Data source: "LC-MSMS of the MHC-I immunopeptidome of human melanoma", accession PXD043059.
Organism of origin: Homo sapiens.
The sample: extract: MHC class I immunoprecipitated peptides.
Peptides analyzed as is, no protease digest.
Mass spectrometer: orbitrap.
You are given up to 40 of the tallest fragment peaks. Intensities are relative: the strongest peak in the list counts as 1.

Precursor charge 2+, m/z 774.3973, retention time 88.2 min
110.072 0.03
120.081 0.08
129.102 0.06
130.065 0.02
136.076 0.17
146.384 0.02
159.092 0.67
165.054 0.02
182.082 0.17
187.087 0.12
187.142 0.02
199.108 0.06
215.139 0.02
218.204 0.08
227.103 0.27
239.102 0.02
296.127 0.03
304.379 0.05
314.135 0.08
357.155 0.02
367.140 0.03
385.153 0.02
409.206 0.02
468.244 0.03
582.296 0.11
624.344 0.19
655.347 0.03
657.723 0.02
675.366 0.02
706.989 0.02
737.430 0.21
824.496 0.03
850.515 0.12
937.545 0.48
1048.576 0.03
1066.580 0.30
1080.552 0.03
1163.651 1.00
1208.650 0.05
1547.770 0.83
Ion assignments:
m/z 182.082: y1 +Y
m/z 239.102: y2 +G
m/z 468.244: y4 +KT
m/z 624.344: y5 +R
m/z 737.430: y6 +I
m/z 850.515: y7 +L
m/z 937.545: y8 +S
m/z 1066.580: y9 +E
m/z 1163.651: y10 +P
m/z 675.366: y11^2+ +W
m/z 385.153: b3 +(pyro)-QSW
m/z 1080.552: b9
m/z 1208.650: b10 +K
m/z 655.347: b11^2+ +T
m/z 1048.576: y9-H2O
m/z 367.140: b3-H2O
m/z 357.155: a3
m/z 199.108: int. PE-CO
m/z 227.103: int. PE
m/z 296.127: int. PES-H2O
m/z 314.135: int. PES
m/z 136.076: imm. Y
m/z 159.092: imm. W
Putative peptide: (pyro)-QSWPESLIRKTGY (0.99)
Molecular formula: C71H106N18O21
Mass error: +1.3 ppm
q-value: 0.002
Taxon: Homo sapiens
Neutral mass: 1546.780 Da
Residues whose order the peaks leave open: Q1-S2